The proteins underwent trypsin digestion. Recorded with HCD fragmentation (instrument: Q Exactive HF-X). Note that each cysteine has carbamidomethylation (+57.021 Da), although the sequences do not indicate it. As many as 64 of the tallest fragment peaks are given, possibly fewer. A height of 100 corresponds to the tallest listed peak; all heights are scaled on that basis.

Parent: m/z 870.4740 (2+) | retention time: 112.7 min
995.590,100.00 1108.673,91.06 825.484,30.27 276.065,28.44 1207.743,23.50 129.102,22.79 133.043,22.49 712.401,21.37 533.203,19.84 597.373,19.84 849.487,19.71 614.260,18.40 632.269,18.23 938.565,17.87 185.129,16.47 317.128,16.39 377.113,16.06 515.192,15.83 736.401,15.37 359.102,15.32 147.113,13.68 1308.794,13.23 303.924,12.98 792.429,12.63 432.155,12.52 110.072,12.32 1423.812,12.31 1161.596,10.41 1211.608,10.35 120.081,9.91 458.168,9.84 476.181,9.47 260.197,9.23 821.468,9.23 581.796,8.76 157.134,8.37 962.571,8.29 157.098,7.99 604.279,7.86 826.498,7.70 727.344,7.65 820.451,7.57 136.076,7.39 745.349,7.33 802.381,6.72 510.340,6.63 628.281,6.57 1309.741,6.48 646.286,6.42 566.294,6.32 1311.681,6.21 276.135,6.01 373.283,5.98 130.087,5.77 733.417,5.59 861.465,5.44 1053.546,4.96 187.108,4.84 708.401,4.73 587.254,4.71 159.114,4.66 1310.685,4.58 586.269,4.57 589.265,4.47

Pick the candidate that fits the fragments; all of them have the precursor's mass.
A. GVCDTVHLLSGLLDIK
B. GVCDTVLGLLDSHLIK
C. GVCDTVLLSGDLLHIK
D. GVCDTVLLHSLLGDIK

Choice B, GVCDTVLGLLDSHLIK. Number of matched b and y ions: 13 for A, 21 for B, 16 for C and 15 for D.

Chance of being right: 99%
Ions assigned:
147.11 y1
260.20 y2
373.28 y3
510.34 y4
597.37 y5
712.40 y6
825.48 y7
938.57 y8
995.59 y9
1108.67 y10
1207.74 y11
1308.79 y12
1423.81 y13
792.43 y14++
157.10 b2
317.13 b3
432.16 b4
533.20 b5
632.27 b6
745.35 b7
802.38 b8
130.09 y1-NH3
515.19 b5-H2O
614.26 b6-H2O
727.34 b7-H2O
129.10 a2
604.28 a6
861.47 precursor-H2O++
276.07 int. CD
359.10 int. CDT-H2O
377.11 int. CDT
476.18 int. VCDT
110.07 imm. H
133.04 imm. C(cam)